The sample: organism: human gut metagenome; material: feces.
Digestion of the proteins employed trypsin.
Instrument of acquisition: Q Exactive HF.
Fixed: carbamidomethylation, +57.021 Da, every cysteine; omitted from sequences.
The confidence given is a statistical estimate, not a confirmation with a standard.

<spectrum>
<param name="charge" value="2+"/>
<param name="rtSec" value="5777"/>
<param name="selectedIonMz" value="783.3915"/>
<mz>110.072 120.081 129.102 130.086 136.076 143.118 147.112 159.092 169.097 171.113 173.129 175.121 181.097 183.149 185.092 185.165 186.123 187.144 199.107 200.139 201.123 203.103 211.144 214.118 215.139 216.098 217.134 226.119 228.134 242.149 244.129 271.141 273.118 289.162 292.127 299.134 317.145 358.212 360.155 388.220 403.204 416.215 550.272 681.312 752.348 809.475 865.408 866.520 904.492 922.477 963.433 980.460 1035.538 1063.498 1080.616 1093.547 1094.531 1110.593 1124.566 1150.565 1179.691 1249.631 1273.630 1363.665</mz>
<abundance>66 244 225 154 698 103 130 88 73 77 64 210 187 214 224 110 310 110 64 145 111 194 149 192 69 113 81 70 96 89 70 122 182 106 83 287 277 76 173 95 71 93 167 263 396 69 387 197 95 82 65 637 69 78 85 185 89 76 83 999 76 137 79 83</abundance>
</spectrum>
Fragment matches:
m/z 175.121: y1 +R
m/z 289.162: y2 +N
m/z 403.204: y3 +N
m/z 550.272: y4 +F
m/z 681.312: y5 +M
m/z 752.348: y6 +A
m/z 980.460: y8 +DL
m/z 1093.547: y9 +I
m/z 1150.565: y10 +G
m/z 1249.631: y11 +V
m/z 1363.665: y12 +N
m/z 203.103: b2 +TT
m/z 317.145: b3 +N
m/z 416.215: b4 +V
m/z 963.433: y8-NH3
m/z 185.092: b2-H2O
m/z 299.134: b3-H2O
m/z 388.220: a4
m/z 143.118: internal GI-CO
m/z 171.113: internal GI
m/z 186.123: internal NV-CO
m/z 214.118: internal NV
m/z 216.098: internal TN
m/z 271.141: internal NVG
m/z 120.081: F immonium
Candidate: TTNVGIDLAMFNNR
Est. probability: 99%
Theoretical neutral mass: 1564.7668 Da
Precursor error: +1.1 ppm
Intensity explained: 53%
Precursor neutral mass: 1564.768 Da
Order taken from the database: D7-L8